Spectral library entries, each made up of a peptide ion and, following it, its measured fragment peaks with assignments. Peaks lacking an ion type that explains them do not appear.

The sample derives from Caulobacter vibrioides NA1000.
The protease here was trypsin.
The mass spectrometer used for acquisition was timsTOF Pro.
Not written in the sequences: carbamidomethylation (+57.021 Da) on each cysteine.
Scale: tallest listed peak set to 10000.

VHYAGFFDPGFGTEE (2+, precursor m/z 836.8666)
259.088 / 910 "y_2-H2O"
400.199 / 1788 "b_3"
417.158 / 688 "y_4-H2O"
435.171 / 965 "y_4"
460.215 / 1820 "b_8-H2O 2+"
471.237 / 1337 "b_4"
582.239 / 1076 "y_5"
589.264 / 767 "internal PGFGTE"
675.327 / 1661 "b_6"
698.817 / 1384 "b_13 2+"
736.313 / 9009 "y_7"
754.343 / 1266 "b_14-H2O 2+"
822.386 / 1868 "b_7"
827.861 / 3545 "precursor-H2O 2+"
851.344 / 704 "y_8"
937.417 / 10000 "b_8"
1091.496 / 807 "b_10"
1092.496 / 941 "b_10 iso1"
1238.564 / 783 "b_11"
Certainty: firm

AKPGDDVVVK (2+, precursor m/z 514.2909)
280.163 / 101 "b_3-NH3"
385.133 / 809 "internal PGDD"
444.315 / 135 "y_4"
484.201 / 798 "internal PGDDV"
559.346 / 212 "y_5"
583.271 / 1273 "internal PGDDVV"
731.392 / 508 "y_7"
782.405 / 268 "b_8"
828.444 / 10000 "y_8"
881.474 / 151 "b_9"
Certainty: firm

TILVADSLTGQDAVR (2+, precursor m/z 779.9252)
215.139 / 1528 "b_2"
328.228 / 2222 "b_3"
345.221 / 565 "y_3"
409.278 / 502 "b_4-H2O"
427.287 / 1569 "b_4"
480.316 / 1146 "b_5-H2O"
498.327 / 1298 "b_5"
613.352 / 780 "b_6"
645.329 / 6504 "y_6"
682.377 / 732 "b_7-H2O"
746.378 / 7485 "y_7"
770.917 / 1560 "precursor-H2O 2+"
813.474 / 541 "b_8"
859.461 / 2325 "y_8"
946.494 / 3750 "y_9"
1061.517 / 6514 "y_10"
1132.554 / 9668 "y_11"
1231.619 / 5503 "y_12"
1344.710 / 10000 "y_13"
1558.839 / 2253 "precursor"
Certainty: firm

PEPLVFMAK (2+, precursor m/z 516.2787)
227.102 / 1904 "b_2"
536.309 / 3203 "b_5"
595.323 / 1991 "y_5"
708.398 / 1082 "y_6"
805.459 / 10000 "y_7"
934.505 / 1732 "y_8"
Certainty: firm

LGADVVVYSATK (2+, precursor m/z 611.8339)
244.091 / 398 "internal GAD"
319.193 / 510 "y_3"
329.180 / 715 "a_4"
357.177 / 2045 "b_4"
388.215 / 533 "y_4-H2O"
406.231 / 633 "y_4"
438.235 / 697 "b_5-H2O"
456.254 / 820 "b_5"
527.318 / 1213 "a_6"
555.320 / 762 "b_6"
569.289 / 2783 "y_5"
668.361 / 5591 "y_6"
750.413 / 463 "y_7-NH3"
767.427 / 10000 "y_7"
866.495 / 1359 "y_8"
981.525 / 469 "y_9"
1052.558 / 2917 "y_10"
1109.575 / 1248 "y_11"
Certainty: firm

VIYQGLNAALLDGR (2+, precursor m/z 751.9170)
213.157 / 1272 "b_2"
347.166 / 2830 "y_3"
376.220 / 2787 "b_3"
405.210 / 652 "internal IYQ"
460.248 / 2013 "y_4"
504.280 / 708 "b_4"
573.334 / 2256 "y_5"
644.371 / 6544 "y_6"
645.839 / 10000 "y_12 2+"
715.406 / 2576 "y_7"
743.404 / 1582 "precursor-NH3 2+"
743.907 / 1980 "precursor-NH3 2+ iso1"
829.451 / 5330 "y_8"
859.475 / 863 "b_8"
930.508 / 1106 "b_9"
942.539 / 3041 "y_9"
999.560 / 6579 "y_10"
1043.577 / 1338 "b_10"
1127.621 / 2123 "y_11"
1290.673 / 3450 "y_12"
Certainty: firm